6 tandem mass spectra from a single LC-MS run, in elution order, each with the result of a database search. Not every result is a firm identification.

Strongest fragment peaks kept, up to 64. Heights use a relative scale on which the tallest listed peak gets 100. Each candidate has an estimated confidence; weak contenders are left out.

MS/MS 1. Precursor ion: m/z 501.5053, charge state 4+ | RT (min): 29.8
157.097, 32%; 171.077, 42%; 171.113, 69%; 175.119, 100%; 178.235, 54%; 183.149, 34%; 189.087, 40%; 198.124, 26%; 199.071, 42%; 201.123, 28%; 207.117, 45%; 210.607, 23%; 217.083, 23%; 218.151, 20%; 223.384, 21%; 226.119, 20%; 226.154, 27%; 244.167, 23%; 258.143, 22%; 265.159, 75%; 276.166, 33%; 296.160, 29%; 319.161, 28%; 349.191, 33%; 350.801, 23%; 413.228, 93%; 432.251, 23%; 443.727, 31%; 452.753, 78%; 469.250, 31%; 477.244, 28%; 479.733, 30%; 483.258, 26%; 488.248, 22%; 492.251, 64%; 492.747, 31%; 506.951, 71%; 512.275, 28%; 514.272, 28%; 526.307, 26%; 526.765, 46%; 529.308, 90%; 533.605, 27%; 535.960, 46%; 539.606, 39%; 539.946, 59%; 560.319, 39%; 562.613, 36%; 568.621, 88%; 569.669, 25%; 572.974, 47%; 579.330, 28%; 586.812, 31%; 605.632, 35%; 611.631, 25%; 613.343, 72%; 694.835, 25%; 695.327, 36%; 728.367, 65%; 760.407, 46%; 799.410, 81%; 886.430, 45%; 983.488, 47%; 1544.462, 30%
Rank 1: GLESPLKKS(+79.97)PSADSIHTR (prob. 75%) / GLES(+79.97)PLKKSPSADSIHTR (prob. 25%)
Too few site-determining ions to place the modification firmly.
What each peak is, taking the likeliest candidate: 171.113 b2, 175.119 y1, 207.117 y3++, 276.166 y2, 413.228 y3, 443.727 y8++, 492.251 y9++, 526.307 y4, 526.765 y10-H3PO4++, 539.606 y14+++, 568.621 y15+++, 611.631 y16+++, 613.343 y5, 694.835 y12-H2O++, 695.327 y12-NH3++, 728.367 y6, 799.410 y7, 886.430 y8, 983.488 y9

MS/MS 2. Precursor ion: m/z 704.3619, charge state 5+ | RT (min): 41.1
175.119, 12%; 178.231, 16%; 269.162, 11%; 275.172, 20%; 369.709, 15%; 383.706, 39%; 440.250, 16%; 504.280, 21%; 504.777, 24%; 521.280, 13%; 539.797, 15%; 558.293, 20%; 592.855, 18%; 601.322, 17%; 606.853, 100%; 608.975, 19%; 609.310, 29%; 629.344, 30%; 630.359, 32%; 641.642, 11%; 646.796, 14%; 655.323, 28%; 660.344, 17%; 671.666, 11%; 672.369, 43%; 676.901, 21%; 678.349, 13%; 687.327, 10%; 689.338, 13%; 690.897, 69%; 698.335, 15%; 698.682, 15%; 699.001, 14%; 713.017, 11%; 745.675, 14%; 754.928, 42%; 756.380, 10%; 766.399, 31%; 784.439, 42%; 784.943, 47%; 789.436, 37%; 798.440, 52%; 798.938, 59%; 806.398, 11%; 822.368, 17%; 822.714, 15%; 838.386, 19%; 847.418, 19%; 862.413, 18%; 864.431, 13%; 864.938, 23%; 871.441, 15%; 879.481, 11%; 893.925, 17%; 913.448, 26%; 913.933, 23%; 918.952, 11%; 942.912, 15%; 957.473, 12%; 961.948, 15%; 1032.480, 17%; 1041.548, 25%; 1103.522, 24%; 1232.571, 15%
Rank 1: AQGIRPRPPPAAPAQSPPQS(+79.97)PAHSPPGSPVHTHI (prob. 40%) / AQGIRPRPPPAAPAQSPPQSPAHS(+79.97)PPGSPVHTHI (prob. 15%)
Too few site-determining ions to place the modification firmly.
What each peak is, taking the likeliest candidate: 269.162 y2, 521.280 y10++, 606.853 b12++, 641.642 y18+++, 690.897 b14++, 754.928 b15++, 789.436 b16-H2O++, 798.440 b16++, 798.938 b16++ M+1, 864.431 y17-H3PO4++, 864.938 y17-H3PO4++ M+1, 961.948 y18++, 1041.548 y10

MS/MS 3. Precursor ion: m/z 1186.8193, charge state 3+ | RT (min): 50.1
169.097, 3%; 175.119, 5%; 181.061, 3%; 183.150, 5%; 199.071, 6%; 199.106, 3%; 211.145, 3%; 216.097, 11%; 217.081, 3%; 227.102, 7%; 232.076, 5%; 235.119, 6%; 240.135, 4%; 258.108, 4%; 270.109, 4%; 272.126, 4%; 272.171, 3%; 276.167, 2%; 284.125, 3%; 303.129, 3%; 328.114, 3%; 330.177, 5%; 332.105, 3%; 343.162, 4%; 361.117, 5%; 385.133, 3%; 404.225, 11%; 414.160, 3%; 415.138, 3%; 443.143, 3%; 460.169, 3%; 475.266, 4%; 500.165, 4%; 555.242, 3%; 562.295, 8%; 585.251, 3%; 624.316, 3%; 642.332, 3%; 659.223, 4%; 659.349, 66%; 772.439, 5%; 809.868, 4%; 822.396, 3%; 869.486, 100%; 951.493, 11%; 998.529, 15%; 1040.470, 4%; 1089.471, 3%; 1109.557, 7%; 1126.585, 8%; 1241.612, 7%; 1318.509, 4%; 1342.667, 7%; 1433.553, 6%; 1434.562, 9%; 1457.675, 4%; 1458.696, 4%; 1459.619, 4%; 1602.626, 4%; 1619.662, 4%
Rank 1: SQSELDDQHDYDSVAS(+79.97)DEDTDQEPLPSAGATR (prob. 85%) / SQSELDDQHDYDS(+79.97)VASDEDTDQEPLPSAGATR (prob. 10%)
Too few site-determining ions to place the modification firmly.
What each peak is, taking the likeliest candidate: 175.119 y1, 183.150 int. PL-CO, 199.071 b2-NH3, 199.106 int. EP-CO, 211.145 int. PL, 216.097 b2, 217.081 int. SE, 227.102 int. EP, 258.108 int. QE, 276.167 y2, 303.129 b3, 330.177 y7++, 404.225 y4, 414.160 b4-H2O, 460.169 int. DTDQ, 475.266 y5, 562.295 y6, 659.349 y7, 772.439 y8, 869.486 y9, 998.529 y10, 1109.557 y11-NH3, 1126.585 y11, 1241.612 y12, 1318.509 b11, 1342.667 y13, 1433.553 b12, 1434.562 b12 M+1, 1457.675 y14, 1602.626 b14-NH3, 1619.662 b14

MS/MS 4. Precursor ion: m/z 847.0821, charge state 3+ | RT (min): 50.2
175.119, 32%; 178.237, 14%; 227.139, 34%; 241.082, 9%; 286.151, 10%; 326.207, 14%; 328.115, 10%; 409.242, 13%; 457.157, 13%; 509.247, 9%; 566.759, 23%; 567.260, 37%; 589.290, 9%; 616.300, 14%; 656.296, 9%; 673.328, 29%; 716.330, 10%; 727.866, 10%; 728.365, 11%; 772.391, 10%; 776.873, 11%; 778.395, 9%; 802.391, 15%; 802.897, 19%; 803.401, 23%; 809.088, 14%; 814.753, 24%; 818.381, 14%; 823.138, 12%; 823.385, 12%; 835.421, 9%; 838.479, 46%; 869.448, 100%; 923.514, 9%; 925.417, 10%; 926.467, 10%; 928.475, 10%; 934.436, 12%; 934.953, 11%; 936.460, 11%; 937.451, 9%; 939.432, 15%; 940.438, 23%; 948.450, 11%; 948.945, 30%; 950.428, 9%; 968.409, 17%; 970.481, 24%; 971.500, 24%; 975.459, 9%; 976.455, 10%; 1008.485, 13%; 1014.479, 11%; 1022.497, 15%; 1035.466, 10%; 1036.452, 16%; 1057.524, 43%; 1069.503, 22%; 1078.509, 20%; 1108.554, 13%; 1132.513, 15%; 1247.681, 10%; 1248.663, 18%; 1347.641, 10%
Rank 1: (+42.01)-ALVTVSRS(+79.97)PPASGHSTPVGPTQDR (prob. 50%) / (+42.01)-ALVT(+79.97)VSRSPPASGHSTPVGPTQDR (prob. 30%) / (+42.01)-ALVTVS(+79.97)RSPPASGHSTPVGPTQDR (prob. 10%)
Too few site-determining ions to place the modification firmly.
What each peak is, taking the likeliest candidate: 175.119 y1, 227.139 b2, 326.207 b3, 409.242 b4-H2O, 589.290 y11-NH3++, 616.300 y5, 656.296 y6-NH3, 673.328 y6, 772.391 y7, 776.873 b15-NH3++, 802.391 y16++, 802.897 y16++ M+1, 803.401 y16++ M+2, 835.421 b17-H3PO4++, 838.479 b8-H3PO4, 869.448 y8, 936.460 b8, 970.481 y9, 1057.524 y10, 1247.681 b13-H3PO4

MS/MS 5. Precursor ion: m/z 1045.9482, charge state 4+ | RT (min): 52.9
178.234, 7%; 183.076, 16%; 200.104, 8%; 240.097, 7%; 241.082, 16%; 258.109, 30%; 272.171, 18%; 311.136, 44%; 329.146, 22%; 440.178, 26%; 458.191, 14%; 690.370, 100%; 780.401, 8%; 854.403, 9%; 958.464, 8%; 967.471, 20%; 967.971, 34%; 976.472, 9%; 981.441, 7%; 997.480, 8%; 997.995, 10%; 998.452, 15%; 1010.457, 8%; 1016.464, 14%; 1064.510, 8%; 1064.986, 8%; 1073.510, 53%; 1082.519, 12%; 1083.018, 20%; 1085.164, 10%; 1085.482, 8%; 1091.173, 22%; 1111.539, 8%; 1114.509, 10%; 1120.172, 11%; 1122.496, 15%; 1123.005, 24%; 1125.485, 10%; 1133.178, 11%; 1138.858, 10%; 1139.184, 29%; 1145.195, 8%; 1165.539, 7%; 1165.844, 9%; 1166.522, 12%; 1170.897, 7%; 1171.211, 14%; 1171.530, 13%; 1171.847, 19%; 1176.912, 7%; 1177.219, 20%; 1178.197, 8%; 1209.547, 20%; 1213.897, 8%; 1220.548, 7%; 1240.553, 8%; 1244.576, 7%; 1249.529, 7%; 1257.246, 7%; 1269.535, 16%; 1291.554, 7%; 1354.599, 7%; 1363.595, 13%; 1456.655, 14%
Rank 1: EAQELGS(+79.97)PEDRLQDSSDPDTGSEEEVSSRLS(+79.97)PPHSPR (prob. 30%) / EAQELGS(+79.97)PEDRLQDSSDPDTGSEEEVSS(+79.97)RLSPPHSPR (prob. 5%) / EAQELGS(+79.97)PEDRLQDSSDPDTGSEEEVS(+79.97)SRLSPPHSPR (prob. 5%) / EAQELGSPEDRLQDS(+79.97)SDPDTGSEEEVSSRLS(+79.97)PPHSPR (prob. 5%)
Too few site-determining ions to place the modification firmly.
What each peak is, taking the likeliest candidate: 183.076 b2-H2O, 272.171 y2, 311.136 b3-H2O, 329.146 b3, 440.178 b4-H2O, 458.191 b4, 690.370 y6, 780.401 y14-H3PO4++, 967.471 y18-H3PO4++, 967.971 y18-H3PO4++ M+1, 1016.464 y18++, 1064.986 y19-H2O++, 1073.510 y20-H3PO4++, 1122.496 y20++, 1123.005 y20++ M+1

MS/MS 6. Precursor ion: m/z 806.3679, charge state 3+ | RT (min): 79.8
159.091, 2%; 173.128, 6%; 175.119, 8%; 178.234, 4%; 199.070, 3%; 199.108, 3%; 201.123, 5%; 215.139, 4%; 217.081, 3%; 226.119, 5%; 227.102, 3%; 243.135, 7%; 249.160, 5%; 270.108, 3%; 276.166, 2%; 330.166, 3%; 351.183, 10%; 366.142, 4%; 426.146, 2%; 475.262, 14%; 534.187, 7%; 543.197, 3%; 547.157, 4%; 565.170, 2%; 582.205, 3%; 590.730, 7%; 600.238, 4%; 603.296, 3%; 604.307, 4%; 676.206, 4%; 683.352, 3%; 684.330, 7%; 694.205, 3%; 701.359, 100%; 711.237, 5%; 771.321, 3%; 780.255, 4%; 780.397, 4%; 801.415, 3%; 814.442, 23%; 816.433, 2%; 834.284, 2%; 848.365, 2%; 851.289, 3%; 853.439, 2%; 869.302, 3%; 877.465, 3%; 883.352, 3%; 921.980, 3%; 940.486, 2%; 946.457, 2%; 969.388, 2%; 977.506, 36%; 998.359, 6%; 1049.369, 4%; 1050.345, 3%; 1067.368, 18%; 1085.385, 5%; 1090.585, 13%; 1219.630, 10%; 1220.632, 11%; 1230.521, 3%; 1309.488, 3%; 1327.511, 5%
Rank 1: QNS(+79.97)ATESAESIEIYIPEAQTR (prob. 80%) / QNSAT(+79.97)ESAESIEIYIPEAQTR (prob. 20%)
Too few site-determining ions to place the modification firmly.
What each peak is, taking the likeliest candidate: 173.128 int. SI-CO, 175.119 y1, 199.070 int. ES-H2O, 199.108 int. PE-CO, 201.123 int. SI, 215.139 int. IE-CO, 217.081 int. ES, 227.102 int. PE, 243.135 int. IE, 276.166 y2, 330.166 int. ESI, 351.183 y6++, 475.262 y4, 565.170 b5-NH3, 604.307 y5, 683.352 y6-H2O, 684.330 y6-NH3, 694.205 b6-NH3, 701.359 y6, 711.237 b6, 771.321 b8-H3PO4, 780.255 b7-H2O, 801.415 y14-H2O++, 814.442 y7, 851.289 b8-H2O, 869.302 b8, 977.506 y8, 998.359 b9, 1067.368 b10-H2O, 1085.385 b10, 1090.585 y9, 1219.630 y10, 1220.632 y10 M+1, 1309.488 b12-H2O, 1327.511 b12

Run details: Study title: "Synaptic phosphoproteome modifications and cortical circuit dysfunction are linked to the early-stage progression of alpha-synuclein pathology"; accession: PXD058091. Source species: Mus musculus. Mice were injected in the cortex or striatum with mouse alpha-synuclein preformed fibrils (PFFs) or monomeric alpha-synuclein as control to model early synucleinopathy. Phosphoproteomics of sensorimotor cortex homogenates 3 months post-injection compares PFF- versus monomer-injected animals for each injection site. Conditions of this sample: strain: C57; material: sensorimotor cortex homogenate; treatment: monomeric alpha-synuclein (control); time: 3 months post-injection; extract: phosphopeptide enrichment (PolyMAC). The digestion used trypsin. Instrument: Orbitrap Fusion Lumos; fragmentation: HCD.